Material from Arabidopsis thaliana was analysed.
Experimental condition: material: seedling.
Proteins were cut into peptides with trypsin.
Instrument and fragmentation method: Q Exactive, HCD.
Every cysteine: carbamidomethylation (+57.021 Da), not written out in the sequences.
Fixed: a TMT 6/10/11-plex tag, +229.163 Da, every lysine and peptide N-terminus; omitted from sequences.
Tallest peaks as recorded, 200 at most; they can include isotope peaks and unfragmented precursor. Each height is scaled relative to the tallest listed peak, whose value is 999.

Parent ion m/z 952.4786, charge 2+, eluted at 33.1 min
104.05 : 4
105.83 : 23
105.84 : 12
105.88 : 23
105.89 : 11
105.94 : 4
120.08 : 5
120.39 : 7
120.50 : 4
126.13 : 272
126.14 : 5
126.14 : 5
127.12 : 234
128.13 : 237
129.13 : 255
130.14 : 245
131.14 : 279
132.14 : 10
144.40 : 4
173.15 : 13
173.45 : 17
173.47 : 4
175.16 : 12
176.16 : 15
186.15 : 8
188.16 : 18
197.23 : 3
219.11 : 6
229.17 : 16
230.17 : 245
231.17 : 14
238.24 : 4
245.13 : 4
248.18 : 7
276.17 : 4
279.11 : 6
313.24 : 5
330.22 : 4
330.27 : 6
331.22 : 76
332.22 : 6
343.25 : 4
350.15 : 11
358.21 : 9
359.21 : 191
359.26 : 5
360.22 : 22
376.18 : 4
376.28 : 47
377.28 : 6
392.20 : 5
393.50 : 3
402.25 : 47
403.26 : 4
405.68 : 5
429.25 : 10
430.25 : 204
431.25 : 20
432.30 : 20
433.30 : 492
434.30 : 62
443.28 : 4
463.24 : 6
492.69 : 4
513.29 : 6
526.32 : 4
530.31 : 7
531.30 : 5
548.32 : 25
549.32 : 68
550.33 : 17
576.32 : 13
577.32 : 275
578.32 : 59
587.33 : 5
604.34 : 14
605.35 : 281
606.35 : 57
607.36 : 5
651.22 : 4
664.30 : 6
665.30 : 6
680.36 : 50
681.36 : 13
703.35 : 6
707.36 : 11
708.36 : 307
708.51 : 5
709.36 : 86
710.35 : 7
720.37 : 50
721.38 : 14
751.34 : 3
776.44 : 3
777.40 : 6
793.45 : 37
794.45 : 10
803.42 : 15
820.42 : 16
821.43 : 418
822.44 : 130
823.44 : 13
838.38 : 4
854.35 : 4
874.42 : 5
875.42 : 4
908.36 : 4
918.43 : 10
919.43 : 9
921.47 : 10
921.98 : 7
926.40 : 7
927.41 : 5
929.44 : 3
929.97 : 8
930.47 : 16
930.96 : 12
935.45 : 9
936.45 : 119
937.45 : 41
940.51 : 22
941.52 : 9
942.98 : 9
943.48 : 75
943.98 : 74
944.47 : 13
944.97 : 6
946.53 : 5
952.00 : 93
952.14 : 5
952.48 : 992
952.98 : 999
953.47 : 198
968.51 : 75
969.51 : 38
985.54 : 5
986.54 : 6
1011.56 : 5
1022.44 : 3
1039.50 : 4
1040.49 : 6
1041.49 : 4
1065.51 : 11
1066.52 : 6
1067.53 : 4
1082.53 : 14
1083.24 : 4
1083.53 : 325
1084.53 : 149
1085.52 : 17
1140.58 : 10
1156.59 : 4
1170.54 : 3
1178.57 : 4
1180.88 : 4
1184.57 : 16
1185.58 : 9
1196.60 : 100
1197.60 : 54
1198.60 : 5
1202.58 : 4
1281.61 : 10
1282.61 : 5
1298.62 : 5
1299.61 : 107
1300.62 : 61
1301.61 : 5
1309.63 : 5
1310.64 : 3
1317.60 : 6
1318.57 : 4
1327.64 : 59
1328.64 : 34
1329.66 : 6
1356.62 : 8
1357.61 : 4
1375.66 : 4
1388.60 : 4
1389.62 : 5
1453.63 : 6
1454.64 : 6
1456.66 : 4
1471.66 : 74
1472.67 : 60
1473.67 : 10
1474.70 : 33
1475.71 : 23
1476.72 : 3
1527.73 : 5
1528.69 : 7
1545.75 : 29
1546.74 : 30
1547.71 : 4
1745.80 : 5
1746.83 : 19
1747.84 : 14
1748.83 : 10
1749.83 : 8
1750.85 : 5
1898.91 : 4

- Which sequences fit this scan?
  {"EAFMLFDTDGDGK": "confident, 99%"}

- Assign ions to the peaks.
  F immonium (120.08); reporter ion (126.13); reporter ion (127.12); reporter ion (128.13); reporter ion (129.13); reporter ion (130.14); reporter ion (131.14); reporter ion isotope (132.14); int(AF) (219.11); whole tag (230.17); whole tag isotope (231.17); int(ML) (245.13); int(FM) (279.11); a1 (331.22); a1 isotope (332.22); int(AFM) (350.15); b1 (359.21); b1 isotope (360.22); int(LFD) (376.18); y1 (376.28); y1 isotope (377.28); int(FML) (392.20); a2 (402.25); a2 isotope (403.26); b2 (430.25); b2 isotope (431.25); y2 (433.30); y2 isotope (434.30); int(AFML) (463.24); y3-H2O (530.31); y3 (548.32); a3 (549.32); a3 isotope (550.33); b3 (577.32); b3 isotope (578.32); y4-H2O (587.33); y4 (605.35); y4 isotope (606.35); y4 2nd isotope (607.36); a4 (680.36); b4 (708.36); b4 isotope (709.36); y5 (720.37); y5 isotope (721.38); y6-H2O (803.42); y7-H2O (918.43); y7-H2O isotope (919.43); y7 (936.45); y7 isotope (937.45); a6 (940.51); a6 isotope (941.52); p-H2O++ (943.48); p-H2O++ isotope (943.98); p-H2O++ 2nd isotope (944.47); p-H2O++ 3rd isotope (944.97); p++ (952.48); p++ isotope (952.98); b6 (968.51); b6 isotope (969.51); y9 (1196.60); y9 isotope (1197.60); y9 2nd isotope (1198.60); b9-H2O (1281.61); b9-H2O isotope (1282.61); b9 (1299.61); b9 isotope (1300.62); b9 2nd isotope (1301.61); y10-H2O (1309.63); y10-H2O isotope (1310.64); y10 (1327.64); a10 (1328.64); a10 isotope (1329.66); b10 (1356.62); b11 (1471.66); b11 isotope (1472.67); b11 2nd isotope (1473.67); y11 (1474.70); y11 isotope (1475.71); y11 2nd isotope (1476.72); y12-H2O (1527.73); b12 (1528.69); y12 (1545.75)

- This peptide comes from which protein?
  Probable calcium-binding protein CML13 (CML13, Q94AZ4), residues 16 to 28; it is shared, with other genes numbering 3.